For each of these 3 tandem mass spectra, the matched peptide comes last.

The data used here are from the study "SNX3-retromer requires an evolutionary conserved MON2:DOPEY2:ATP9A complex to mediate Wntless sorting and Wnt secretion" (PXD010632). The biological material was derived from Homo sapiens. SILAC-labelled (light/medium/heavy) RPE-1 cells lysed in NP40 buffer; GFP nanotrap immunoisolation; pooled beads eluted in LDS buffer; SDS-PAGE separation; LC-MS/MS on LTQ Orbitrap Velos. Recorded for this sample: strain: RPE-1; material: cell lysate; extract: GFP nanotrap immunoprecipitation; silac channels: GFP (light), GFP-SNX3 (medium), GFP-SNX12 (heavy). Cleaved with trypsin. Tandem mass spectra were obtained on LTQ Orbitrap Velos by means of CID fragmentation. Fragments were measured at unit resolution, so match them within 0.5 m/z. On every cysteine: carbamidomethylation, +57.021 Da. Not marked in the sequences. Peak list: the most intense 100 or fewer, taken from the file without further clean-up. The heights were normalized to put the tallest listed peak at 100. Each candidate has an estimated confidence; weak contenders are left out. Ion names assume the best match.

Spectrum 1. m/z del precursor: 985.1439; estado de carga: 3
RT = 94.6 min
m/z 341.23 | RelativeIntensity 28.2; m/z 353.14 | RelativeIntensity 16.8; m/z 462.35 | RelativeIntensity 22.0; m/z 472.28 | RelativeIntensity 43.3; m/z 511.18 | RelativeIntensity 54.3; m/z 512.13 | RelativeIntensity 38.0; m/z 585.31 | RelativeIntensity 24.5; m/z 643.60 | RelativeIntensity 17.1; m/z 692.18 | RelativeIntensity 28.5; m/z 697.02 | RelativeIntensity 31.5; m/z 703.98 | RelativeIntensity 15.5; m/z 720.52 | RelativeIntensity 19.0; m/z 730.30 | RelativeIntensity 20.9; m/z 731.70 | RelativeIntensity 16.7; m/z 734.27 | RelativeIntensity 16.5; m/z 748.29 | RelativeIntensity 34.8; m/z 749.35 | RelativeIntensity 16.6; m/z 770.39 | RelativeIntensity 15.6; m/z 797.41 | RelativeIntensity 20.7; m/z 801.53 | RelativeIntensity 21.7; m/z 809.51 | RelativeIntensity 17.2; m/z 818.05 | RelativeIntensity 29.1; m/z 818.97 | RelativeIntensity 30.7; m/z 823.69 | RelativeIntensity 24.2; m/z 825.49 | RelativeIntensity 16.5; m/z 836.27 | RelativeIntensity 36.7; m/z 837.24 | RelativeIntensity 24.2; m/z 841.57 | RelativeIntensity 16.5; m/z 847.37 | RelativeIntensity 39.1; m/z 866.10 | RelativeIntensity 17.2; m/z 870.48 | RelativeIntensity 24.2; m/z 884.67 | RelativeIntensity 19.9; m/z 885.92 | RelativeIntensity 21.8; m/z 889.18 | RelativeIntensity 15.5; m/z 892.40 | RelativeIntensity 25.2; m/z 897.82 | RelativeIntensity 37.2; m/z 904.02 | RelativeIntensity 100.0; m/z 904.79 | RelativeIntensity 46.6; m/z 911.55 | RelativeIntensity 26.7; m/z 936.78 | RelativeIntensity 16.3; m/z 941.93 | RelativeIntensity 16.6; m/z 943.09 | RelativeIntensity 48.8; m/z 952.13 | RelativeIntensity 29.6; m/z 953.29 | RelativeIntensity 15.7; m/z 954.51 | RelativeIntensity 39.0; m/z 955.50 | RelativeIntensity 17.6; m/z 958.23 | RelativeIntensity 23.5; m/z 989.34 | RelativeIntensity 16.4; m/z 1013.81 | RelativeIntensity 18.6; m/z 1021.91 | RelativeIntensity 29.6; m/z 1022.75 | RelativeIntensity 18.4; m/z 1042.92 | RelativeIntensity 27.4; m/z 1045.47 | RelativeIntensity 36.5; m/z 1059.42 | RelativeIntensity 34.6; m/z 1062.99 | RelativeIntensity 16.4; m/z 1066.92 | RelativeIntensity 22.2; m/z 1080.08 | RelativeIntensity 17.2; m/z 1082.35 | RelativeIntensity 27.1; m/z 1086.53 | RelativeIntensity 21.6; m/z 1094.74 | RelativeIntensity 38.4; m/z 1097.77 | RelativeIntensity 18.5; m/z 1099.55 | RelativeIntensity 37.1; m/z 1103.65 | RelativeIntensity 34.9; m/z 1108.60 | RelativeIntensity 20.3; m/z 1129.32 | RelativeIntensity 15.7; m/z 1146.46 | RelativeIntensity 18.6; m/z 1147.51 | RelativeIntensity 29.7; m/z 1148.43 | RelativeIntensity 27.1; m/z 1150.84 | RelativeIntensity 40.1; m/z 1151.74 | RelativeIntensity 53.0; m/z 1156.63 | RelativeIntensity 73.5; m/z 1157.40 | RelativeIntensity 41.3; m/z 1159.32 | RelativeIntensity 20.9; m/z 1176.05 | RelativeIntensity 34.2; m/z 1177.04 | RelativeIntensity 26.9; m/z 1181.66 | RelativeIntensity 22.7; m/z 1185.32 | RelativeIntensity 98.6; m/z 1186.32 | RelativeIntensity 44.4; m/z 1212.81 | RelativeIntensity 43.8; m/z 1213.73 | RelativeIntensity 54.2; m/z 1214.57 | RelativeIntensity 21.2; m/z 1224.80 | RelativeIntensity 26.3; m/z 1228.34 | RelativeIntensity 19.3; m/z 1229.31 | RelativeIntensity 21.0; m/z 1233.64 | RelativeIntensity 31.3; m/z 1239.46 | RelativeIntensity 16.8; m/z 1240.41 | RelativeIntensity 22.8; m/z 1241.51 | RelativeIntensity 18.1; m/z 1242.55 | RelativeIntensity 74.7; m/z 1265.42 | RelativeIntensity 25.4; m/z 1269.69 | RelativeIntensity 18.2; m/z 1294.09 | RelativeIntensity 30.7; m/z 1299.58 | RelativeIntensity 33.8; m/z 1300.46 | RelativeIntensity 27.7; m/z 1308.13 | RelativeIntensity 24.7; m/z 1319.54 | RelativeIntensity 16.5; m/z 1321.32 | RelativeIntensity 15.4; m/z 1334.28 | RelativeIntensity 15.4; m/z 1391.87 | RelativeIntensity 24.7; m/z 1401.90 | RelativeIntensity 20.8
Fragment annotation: 472.28 y4, 511.18 b5-H2O, 585.31 y5, 730.30 y6-H2O, 731.70 y12++, 748.29 y6, 749.35 y6 isotope, 818.97 b14-H2O++, 836.27 b8, 837.24 b8 isotope, 847.37 y7, 870.48 y14++, 904.02 y23+++, 1059.42 y17++, 1103.65 b19++, 1156.63 y19++, 1185.32 b20++ or y10, 1212.81 y20++, 1269.69 y21++, 1299.58 y11, 1300.46 y11 isotope
Call: EDGNILGHK[+8.0142]LEYNYNSHNVYIMADK[+8.0142]
Confidence: very high
Elemental formula: C117[13C]12H193N31[15N]4O42S
Monoisotopic mass: 2952.4047 Da
Intensity explained: 29%
Protein match: Green fluorescent protein (GFP, P42212)
Residues: 132-156

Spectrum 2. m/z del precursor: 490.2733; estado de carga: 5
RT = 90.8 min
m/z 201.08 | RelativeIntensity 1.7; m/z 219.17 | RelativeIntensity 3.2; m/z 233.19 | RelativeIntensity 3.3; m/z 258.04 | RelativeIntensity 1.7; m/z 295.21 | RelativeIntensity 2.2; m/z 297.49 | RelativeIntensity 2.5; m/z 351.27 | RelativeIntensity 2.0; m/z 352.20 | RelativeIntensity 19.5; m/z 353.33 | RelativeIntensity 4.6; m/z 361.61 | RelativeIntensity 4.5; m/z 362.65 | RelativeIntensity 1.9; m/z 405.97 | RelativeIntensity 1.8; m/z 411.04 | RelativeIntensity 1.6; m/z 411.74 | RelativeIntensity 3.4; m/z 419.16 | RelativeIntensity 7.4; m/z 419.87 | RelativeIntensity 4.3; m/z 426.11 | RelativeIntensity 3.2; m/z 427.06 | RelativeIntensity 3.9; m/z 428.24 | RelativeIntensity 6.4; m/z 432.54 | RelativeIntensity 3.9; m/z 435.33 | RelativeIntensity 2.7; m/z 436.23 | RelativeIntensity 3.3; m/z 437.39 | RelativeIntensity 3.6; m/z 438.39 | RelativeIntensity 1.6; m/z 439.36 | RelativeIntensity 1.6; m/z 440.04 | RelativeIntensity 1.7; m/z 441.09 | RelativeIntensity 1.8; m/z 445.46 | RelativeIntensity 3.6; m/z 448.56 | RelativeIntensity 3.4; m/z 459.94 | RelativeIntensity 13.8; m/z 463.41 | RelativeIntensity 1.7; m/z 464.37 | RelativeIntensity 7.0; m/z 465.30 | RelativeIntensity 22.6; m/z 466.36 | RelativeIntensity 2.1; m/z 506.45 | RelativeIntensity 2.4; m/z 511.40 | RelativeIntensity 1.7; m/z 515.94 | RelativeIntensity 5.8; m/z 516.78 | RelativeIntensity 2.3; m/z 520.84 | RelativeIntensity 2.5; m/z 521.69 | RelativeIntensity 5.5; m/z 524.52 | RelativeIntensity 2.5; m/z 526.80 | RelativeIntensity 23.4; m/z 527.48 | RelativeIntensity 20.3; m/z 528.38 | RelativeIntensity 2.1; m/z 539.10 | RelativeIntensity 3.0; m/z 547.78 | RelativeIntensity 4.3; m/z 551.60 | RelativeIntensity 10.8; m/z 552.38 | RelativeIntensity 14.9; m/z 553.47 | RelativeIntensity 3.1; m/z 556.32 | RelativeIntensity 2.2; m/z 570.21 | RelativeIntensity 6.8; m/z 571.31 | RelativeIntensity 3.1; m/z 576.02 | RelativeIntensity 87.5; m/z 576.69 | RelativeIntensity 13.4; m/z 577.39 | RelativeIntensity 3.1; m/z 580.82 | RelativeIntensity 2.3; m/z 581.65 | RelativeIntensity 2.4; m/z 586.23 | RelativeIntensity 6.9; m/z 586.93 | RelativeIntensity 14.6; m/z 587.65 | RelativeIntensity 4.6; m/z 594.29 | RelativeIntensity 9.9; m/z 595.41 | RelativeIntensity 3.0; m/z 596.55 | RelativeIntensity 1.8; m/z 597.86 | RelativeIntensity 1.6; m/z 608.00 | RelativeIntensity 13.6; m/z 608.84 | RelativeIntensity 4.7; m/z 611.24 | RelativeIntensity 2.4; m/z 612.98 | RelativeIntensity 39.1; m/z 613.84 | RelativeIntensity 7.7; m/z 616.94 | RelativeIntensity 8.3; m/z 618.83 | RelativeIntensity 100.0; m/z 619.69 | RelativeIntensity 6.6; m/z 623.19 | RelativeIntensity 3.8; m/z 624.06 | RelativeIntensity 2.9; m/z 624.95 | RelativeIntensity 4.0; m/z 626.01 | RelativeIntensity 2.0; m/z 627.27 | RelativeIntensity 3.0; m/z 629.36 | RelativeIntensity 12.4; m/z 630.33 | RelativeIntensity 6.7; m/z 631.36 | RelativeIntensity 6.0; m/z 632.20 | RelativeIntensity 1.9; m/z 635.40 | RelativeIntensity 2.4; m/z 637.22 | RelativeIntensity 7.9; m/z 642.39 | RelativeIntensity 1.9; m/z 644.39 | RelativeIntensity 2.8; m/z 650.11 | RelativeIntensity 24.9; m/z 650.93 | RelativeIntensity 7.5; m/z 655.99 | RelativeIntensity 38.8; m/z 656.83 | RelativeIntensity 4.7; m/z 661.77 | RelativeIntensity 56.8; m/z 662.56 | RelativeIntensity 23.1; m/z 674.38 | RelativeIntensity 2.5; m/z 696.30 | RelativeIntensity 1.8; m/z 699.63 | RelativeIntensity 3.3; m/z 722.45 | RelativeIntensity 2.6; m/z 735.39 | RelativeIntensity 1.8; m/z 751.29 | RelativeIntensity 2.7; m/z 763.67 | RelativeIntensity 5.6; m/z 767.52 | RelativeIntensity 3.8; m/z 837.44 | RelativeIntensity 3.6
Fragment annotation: 295.21 b2, 352.20 b3, 353.33 b3 isotope, 428.24 y3, 465.30 b4, 466.36 b4 isotope, 551.60 y10++, 556.32 y4, 576.02 y15+++, 594.29 b5, 595.41 b5 isotope, 608.00 b10-H2O++ or b16+++, 616.94 b10++, 618.83 y16+++, 627.27 y5, 661.77 y17+++, 837.44 y7
Call: R[+10.0083]QGLEQFINK[+8.0142]IAGHPLAQNER[+10.0083]
Confidence: very high
Elemental formula: C87[13C]18H171N25[15N]10O31
Monoisotopic mass: 2446.3188 Da
Intensity explained: 42%
Protein match: Sorting nexin-12 (SNX12, Q9UMY4)
Residues: 120-140

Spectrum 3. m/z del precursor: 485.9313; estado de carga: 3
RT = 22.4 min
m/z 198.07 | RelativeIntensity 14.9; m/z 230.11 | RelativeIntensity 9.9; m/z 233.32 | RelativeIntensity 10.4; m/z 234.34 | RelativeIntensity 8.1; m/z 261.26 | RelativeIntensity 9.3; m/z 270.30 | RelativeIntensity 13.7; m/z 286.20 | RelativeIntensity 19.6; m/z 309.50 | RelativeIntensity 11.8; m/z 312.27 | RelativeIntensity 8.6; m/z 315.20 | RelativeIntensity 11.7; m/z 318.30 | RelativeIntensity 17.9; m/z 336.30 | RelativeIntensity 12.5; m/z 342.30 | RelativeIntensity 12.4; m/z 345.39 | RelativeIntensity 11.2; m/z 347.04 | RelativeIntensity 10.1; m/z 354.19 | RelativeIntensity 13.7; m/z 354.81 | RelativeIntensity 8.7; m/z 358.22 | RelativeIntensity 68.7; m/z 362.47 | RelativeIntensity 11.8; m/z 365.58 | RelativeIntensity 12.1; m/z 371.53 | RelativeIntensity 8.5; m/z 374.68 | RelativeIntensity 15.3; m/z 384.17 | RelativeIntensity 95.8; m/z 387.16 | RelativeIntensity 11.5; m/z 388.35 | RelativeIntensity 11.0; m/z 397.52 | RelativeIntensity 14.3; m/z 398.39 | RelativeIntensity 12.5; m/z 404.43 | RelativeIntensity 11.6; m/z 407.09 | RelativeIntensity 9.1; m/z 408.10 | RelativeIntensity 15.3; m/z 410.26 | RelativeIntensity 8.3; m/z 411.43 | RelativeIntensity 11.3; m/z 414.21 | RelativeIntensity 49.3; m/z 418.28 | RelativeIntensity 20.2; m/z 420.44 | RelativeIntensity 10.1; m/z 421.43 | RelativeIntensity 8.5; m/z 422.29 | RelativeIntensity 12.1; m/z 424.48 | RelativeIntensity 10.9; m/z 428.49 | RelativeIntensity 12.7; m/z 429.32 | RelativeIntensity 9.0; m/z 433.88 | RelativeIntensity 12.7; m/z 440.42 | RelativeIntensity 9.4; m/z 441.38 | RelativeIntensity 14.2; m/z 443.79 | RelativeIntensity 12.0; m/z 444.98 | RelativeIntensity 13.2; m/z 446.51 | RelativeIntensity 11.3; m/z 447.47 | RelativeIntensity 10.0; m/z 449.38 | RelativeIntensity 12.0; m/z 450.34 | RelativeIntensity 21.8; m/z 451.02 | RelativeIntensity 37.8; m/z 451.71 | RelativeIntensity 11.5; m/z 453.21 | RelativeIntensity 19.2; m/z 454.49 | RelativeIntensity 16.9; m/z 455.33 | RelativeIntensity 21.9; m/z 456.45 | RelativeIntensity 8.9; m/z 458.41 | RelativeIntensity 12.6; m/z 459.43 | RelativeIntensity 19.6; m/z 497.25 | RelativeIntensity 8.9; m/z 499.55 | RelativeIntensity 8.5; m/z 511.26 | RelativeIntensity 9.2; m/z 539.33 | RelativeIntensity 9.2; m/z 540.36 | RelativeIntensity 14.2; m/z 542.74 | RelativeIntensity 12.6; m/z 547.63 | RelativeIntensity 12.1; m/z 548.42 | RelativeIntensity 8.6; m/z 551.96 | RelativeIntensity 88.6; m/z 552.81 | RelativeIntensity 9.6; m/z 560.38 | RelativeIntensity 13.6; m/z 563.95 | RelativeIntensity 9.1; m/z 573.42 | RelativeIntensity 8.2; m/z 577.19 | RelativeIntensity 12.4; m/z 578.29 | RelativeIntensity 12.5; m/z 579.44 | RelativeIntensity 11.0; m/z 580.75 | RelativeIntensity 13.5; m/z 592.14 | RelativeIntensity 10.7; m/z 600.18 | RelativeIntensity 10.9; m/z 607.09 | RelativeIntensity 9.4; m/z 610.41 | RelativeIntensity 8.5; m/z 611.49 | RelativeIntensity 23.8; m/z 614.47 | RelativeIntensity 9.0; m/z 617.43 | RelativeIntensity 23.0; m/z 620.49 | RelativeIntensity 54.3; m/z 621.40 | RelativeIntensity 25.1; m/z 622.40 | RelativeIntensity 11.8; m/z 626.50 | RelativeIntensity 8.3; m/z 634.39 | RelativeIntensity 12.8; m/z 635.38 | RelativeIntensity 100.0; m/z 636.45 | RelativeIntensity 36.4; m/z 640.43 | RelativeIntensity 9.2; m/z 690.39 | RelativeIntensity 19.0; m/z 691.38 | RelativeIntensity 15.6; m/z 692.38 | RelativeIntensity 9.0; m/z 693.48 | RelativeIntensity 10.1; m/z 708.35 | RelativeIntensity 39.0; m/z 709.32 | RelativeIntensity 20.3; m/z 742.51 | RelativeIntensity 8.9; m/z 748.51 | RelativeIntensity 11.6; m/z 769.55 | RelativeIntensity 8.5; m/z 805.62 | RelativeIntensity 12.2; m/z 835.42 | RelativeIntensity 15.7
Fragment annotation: 354.19 b3, 354.81 b7++, 411.43 b8++, 414.21 y12+++, 418.28 y8++, 451.02 b4, 497.25 b10++, 551.96 y11++, 578.29 y5, 620.49 y12++, 635.38 y6, 636.45 y6 isotope, 708.35 b7, 709.32 b7 isotope, 748.51 y7, 835.42 y8
Call: SEHPGLSIGDTAK[+8.0142]K[+8.0142]
Confidence: very high
Elemental formula: C49[13C]12H102N14[15N]4O22
Monoisotopic mass: 1454.7700 Da
Intensity explained: 31%
Protein match: High mobility group protein B2 (HMGB2, P26583)
Residues: 115-128